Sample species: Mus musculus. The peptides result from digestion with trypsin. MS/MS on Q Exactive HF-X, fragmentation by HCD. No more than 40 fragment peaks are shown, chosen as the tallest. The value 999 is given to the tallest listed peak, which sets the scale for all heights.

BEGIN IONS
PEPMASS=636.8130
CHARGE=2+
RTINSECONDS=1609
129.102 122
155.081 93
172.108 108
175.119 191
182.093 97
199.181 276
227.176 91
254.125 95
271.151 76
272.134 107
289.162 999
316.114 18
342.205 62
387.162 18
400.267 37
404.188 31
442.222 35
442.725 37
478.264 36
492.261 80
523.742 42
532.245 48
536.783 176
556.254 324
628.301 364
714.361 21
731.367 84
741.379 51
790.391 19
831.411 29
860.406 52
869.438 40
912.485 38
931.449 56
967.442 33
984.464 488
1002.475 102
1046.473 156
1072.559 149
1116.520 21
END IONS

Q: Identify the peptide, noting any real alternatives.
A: NRGNWLQDNR
Assignment confidence: 99%
Other contenders: none

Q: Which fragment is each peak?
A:
175.119 y1
254.125 b2-17
271.151 b2
272.134 y2-17
289.162 y2
387.162 y3-17
404.188 y3
532.245 y4
628.301 b5
741.379 b6
831.411 y6
869.438 b7
967.442 b8-17
984.464 b8
1002.475 y8